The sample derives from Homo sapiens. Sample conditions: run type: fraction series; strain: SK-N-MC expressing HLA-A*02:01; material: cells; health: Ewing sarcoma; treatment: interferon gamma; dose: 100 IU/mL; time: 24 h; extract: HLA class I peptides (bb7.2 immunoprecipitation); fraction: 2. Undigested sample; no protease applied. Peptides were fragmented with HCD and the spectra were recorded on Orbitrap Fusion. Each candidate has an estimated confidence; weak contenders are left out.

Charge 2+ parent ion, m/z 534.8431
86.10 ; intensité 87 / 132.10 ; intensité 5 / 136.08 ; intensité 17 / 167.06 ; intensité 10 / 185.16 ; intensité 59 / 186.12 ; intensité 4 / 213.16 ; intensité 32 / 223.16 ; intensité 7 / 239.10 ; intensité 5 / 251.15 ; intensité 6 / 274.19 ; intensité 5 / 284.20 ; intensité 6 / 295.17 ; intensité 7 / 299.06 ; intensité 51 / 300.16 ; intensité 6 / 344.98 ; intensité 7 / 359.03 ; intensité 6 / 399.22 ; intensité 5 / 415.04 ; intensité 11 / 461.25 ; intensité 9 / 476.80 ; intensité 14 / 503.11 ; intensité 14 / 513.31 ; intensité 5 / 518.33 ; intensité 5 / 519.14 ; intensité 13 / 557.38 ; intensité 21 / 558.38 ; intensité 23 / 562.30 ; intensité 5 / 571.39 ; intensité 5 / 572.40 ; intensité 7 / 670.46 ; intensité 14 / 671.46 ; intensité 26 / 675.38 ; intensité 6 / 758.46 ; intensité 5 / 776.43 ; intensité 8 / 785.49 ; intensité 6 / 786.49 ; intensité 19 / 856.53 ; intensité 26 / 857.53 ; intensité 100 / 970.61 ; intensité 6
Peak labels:
| m/z | ion |
|---|---|
| 274.19 | y2 |
| 557.38 | y5 |
| 670.46 | y6 |
| 785.49 | y7 |
| 856.53 | y8 |
| 213.16 | b2 |
| 284.20 | b3 |
| 399.22 | b4 |
| 185.16 | a2 |
| 300.16 | int IAD |
| 86.10 | immonium L/I |
Possible identities:
- VIADLGLIRV, 99%
Mods: none; Chemical formula: C49H89N13O13; Theoretical neutral mass: 1067.6703 Da; Precursor mass error: +1.3 ppm; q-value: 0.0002; Species: Homo sapiens